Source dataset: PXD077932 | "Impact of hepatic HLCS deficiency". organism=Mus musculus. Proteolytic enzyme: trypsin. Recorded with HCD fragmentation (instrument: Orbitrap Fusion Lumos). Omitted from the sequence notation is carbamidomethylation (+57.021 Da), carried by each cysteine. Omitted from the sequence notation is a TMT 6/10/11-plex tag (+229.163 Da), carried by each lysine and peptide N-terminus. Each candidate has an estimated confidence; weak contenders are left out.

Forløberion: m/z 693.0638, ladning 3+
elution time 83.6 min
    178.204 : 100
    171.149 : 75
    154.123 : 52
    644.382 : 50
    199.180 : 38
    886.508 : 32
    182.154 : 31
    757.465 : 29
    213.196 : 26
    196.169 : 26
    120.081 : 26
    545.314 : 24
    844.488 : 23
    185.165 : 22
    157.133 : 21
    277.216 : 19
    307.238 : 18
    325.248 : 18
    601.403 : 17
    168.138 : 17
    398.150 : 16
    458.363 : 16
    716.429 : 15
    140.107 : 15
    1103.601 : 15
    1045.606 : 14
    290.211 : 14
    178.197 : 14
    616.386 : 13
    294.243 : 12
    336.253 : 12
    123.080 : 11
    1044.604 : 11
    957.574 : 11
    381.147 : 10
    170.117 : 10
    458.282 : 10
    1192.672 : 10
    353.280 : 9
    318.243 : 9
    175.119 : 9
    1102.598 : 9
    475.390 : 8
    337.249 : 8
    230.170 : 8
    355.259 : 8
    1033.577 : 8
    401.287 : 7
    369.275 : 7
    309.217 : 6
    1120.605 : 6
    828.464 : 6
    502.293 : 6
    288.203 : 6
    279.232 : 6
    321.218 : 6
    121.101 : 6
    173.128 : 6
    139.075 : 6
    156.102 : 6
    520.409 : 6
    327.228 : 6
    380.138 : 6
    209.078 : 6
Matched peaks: 175.119 y1; 288.203 y2; 401.287 y3; 601.403 y5; 716.429 y6; 844.488 y7; 957.574 y8; 1044.604 y9; 458.282 b2; 545.314 b3; 644.382 b4; 757.465 b5; 886.508 b6; 1033.577 b7; 1120.605 b8; 1102.598 b8-H2O; 616.386 a4; 120.081 imm(F); 230.170 intact tag
Candidates, best first: {"LDSVIEFSIQDSLLIR": "99%"}
Mods: only the fixed ones
Calculated monoisotopic mass: 2076.1670 Da
Cleavages seen: 13 of 15
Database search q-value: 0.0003
Protein's organism: Mus musculus
Precursor neutral mass: 2076.170 Da
Order not fixed by the main ion series: L1-D2, S12-L13